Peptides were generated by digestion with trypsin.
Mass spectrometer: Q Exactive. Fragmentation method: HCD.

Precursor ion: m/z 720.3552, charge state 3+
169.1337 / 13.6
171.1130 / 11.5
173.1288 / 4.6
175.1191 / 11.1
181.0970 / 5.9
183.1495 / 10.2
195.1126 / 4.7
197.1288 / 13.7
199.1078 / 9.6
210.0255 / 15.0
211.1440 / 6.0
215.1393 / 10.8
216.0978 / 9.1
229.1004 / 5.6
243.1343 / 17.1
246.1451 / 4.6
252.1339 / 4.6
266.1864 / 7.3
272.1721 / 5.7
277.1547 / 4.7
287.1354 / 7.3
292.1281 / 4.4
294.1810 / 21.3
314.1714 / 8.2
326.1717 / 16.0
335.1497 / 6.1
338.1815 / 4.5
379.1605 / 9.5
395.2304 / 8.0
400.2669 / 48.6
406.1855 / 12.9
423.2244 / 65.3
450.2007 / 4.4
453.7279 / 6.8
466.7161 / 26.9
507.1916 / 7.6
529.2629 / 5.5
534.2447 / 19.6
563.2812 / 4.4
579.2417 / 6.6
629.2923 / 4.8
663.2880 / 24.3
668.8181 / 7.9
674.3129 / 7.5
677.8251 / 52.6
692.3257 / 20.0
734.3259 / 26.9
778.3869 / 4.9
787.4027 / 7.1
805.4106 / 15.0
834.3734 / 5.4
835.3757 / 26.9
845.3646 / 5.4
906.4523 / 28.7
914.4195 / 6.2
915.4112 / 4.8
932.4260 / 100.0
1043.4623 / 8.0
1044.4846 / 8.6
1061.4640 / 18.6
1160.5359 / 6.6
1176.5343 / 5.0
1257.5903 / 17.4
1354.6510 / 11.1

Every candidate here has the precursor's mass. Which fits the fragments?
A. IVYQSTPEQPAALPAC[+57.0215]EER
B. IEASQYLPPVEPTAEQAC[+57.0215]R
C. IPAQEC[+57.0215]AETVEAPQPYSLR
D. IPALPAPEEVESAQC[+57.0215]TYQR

(B)

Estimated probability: 0.99
Fragment matches:
169.1337  int. PV-28
171.1130  int. PT-28
175.1191  y1
181.0970  int. PT-18
183.1495  int. LP-28
195.1126  int. PP
197.1288  int. PV
199.1078  int. PT
211.1440  int. LP
215.1393  a2
216.0978  int. SQ
243.1343  b2
277.1547  int. YL
287.1354  int. ASQ
292.1281  int. QY
294.1810  int. PPV
314.1714  b3
326.1717  int. PVE
335.1497  y2
379.1605  int. SQY
406.1855  y3
423.2244  int. PPVE
450.2007  int. ASQY
466.7161  y8(2+)
529.2629  b5
534.2447  y4
629.2923  y11(2+)
663.2880  y5
668.8181  y12-18(2+)
674.3129  b6-18
677.8251  y12(2+)
692.3257  b6
734.3259  y6
787.4027  b7-18
805.4106  b7
835.3757  y7
914.4195  y8-18
932.4260  y8
1043.4623  y9-18
1061.4640  y9
1160.5359  y10
1257.5903  y11
1354.6510  y12
Probable second peptide in the scan: SLHKYNWDPLPMYDPRK [z=3] - b3 338.1815, y3 400.2669, y7 906.4523, b8 1044.4846